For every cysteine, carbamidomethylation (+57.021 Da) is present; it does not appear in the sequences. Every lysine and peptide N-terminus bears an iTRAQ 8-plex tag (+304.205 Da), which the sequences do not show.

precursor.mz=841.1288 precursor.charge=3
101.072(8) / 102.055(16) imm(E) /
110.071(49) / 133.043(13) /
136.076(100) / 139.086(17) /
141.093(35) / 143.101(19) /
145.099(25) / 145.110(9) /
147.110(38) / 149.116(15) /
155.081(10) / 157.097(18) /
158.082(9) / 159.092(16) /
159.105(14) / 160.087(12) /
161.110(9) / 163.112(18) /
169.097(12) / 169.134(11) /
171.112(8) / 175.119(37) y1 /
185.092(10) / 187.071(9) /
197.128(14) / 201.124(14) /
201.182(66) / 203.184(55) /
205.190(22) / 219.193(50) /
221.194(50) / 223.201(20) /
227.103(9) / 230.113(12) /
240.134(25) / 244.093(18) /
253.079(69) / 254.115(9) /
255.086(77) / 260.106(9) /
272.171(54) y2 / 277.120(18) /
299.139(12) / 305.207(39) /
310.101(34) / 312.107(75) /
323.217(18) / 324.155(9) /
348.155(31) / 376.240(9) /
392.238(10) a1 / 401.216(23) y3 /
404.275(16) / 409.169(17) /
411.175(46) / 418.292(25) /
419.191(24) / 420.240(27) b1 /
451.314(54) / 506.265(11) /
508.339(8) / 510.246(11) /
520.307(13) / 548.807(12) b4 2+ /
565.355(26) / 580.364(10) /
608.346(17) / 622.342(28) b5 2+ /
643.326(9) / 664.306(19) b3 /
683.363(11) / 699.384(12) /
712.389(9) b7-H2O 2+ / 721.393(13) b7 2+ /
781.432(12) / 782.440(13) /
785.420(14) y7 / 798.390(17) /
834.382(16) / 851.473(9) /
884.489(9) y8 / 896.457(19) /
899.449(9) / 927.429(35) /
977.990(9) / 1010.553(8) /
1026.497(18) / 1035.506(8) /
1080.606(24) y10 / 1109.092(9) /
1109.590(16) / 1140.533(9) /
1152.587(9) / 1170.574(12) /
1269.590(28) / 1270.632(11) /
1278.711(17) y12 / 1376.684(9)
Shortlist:
  DEDKFPTPVVGLVDEPR 90%
Formula: C99[13C]14H181N27[15N]2O35; Monoisotopic mass: 2520.3685 Da; Matched intensity: 15%; From protein: KASH domain-containing protein (C7M84_000350, A0A423TWS3); Taxon: Penaeus vannamei; Measured neutral mass: 2520.365 Da

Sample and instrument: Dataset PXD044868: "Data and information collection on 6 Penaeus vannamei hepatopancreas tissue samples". This one is from Penaeus vannamei. The sample: material: hepatopancreas; treatment: white spot syndrome virus infection; time: 12 h post infection. Digest: trypsin. The mass spectrometer was Q Exactive HF.